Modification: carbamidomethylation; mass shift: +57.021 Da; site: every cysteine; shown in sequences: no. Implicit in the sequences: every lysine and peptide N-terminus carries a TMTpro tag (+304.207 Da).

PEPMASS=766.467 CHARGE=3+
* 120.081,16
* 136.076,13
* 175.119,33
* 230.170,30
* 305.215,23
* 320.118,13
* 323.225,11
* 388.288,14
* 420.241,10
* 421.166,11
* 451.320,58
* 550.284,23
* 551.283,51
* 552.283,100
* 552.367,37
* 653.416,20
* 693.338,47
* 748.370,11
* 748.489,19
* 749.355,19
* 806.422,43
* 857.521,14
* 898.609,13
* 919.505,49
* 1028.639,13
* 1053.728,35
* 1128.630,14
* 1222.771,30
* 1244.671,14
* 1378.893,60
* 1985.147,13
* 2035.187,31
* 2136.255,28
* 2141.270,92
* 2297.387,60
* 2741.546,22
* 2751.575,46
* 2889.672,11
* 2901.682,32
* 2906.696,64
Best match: DSADLLPLDGLKK
Confidence in the match: 99%
Could also be: n/a
Modified residues: only the fixed ones
Calculated monoisotopic mass: 2296.3824 Da
Matched intensity: 32%
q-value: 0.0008
Observed mass: 2296.379 Da
Order not shown by the fragments: S2-D4, P7-D9, G10-K12
Peaks accounted for: {"intact tag": 305.215, "b1": 420.241, "y1": 451.320, "b4": 693.338, "b5": 806.422, "b6": 919.505, "y4": 1053.728, "b9": 1244.671, "y7": 1378.893, "precursor": 2297.387}

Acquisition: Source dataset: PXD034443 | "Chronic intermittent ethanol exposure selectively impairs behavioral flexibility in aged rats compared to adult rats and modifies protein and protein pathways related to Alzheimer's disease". Taxonomy: Rattus norvegicus. Experimental condition: material: hippocampus; time: young adult (8 weeks old at start); tmt mix: ethanol gavage and water gavage rats; fraction: 6. Cleavage enzyme: trypsin. Acquired on Q Exactive HF.